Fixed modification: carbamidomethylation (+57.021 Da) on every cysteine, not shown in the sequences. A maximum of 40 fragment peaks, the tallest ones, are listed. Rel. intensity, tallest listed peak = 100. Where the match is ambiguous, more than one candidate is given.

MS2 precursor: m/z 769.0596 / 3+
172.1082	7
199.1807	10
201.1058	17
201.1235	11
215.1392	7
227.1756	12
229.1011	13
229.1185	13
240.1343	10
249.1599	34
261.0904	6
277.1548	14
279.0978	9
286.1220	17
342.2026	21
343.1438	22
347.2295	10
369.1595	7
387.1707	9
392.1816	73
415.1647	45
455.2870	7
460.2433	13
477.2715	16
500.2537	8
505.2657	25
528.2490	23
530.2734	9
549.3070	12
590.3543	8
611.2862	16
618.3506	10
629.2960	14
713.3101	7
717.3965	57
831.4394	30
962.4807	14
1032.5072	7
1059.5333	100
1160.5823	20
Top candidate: LYDLLPGMELTPMNPAAMSLK [99%]
Calculated monoisotopic mass: 2304.1568 Da; Error: +0.1 ppm; Bonds covered: 12 of 20; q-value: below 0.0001; Source protein: APOBEC1 complementation factor (a1cf, A0A8C4F0L1); Residues: 461-481; Species: Dicentrarchus labrax; Order not fixed by the main ion series: L1-Y2, P6-E9, P15-A16, A17-M18, S19-K21
Annotation:
y10 1059.53
b3 392.18
y7 717.40
PGME internal 415.16
a2 249.16
y8 831.44
b4 505.27
PGMEL internal 528.25
PMN internal 343.14
DLL internal 342.20
y11 1160.58
PGM internal 286.12
PM-28 internal 201.11
a4 477.27
y9 962.48
PGMELT internal 629.30
b2 277.15
DL internal 229.12
PM internal 229.10
LL internal 227.18
y5 549.31
SL internal 201.12
y3 347.23
b5 618.35
LL-28 internal 199.18
PAA internal 240.13
YD internal 279.10
y10(2+) 530.27
a5 590.35
b9 1032.51
LT internal 215.14
ME internal 261.09

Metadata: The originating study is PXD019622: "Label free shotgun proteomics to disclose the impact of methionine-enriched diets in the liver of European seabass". The sample analysed here came from Dicentrarchus labrax. Sample conditions: material: liver; time: 85 days of feeding. Cleaved with trypsin. The experiment used Q Exactive as its mass spectrometer.